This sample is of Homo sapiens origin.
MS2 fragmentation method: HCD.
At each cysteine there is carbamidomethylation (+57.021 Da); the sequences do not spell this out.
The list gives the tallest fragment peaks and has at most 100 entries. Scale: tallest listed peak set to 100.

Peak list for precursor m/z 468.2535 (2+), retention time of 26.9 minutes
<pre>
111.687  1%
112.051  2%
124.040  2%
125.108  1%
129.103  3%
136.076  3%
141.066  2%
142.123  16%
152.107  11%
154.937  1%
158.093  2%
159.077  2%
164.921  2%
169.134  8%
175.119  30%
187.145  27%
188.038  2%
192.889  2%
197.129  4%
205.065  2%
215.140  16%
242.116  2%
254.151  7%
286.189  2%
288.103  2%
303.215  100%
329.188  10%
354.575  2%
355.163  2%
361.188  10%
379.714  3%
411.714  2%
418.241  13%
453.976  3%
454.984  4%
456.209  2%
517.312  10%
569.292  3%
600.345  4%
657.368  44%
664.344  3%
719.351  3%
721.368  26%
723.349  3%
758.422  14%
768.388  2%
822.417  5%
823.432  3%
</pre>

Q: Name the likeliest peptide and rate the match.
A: LTGM[Oxidation]VDKR (firm, 99%)

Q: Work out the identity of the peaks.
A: 175.119 y(1), 303.215 y(2), 418.241 y(3), 517.312 y(4), 664.344 y(5), 721.368 y(6), 361.188 y(6)^2+, 822.417 y(7), 411.714 y(7)^2+, 215.140 b(2), 158.093 y(1)-NH3, 286.189 y(2)-NH3, 600.345 y(5)-CH4SO, 657.368 y(6)-CH4SO, 329.188 y(6)-CH4SO^2+, 758.422 y(7)-CH4SO, 379.714 y(7)-CH4SO^2+, 197.129 b(2)-H2O, 254.151 b(3)-H2O, 569.292 b(6)-CH4SO, 187.145 a(2), 141.066 int. TG-H2O, 159.077 int. TG, 205.065 int. GM[Oxidation]

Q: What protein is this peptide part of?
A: Eukaryotic peptide chain release factor GTP-binding subunit ERF3B (GSPT2, Q8IYD1), residues 226 to 233 (other genes whose proteins hold it: 1).